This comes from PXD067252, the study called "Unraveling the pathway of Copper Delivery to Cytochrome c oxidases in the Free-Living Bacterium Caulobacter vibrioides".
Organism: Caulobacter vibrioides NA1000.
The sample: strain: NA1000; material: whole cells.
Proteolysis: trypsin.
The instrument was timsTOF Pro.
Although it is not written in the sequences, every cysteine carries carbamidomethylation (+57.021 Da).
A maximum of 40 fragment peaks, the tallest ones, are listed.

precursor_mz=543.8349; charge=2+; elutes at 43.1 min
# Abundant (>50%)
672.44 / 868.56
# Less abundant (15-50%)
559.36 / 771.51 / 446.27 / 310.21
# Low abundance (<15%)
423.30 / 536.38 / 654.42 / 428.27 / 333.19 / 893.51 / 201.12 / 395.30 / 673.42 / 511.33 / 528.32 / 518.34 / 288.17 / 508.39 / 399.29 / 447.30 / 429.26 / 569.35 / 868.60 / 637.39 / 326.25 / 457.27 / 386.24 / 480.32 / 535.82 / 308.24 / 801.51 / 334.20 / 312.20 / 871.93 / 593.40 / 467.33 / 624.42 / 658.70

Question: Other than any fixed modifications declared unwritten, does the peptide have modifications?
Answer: No reportable modification.

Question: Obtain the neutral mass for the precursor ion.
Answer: Taking the proton mass 1.00728 off the m/z and then multiplying by 2 gives 1085.655 Da.

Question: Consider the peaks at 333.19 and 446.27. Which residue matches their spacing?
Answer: Delta = 113.08; match: leucine or isoleucine (L/I) (residue mass 113.08).

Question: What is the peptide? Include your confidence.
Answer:
1. AFPVLILSAR (prob. 0.99)

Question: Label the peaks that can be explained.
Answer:
- 333.19: y3
- 446.27: y4
- 559.36: y5
- 672.44: y6
- 771.51: y7
- 868.56: y8
- 528.32: b5
- 428.27: y4-H2O
- 288.17: a3
- 201.12: int(LS)
- 310.21: int(PVL)
- 423.30: int(PVLI)

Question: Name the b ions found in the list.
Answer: b5.

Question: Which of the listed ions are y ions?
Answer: y3, y4, y5, y6, y7 and y8.

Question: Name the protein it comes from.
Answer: Two-component response regulator (CCNA_01362, A0A0H3C740), residues 73 to 82.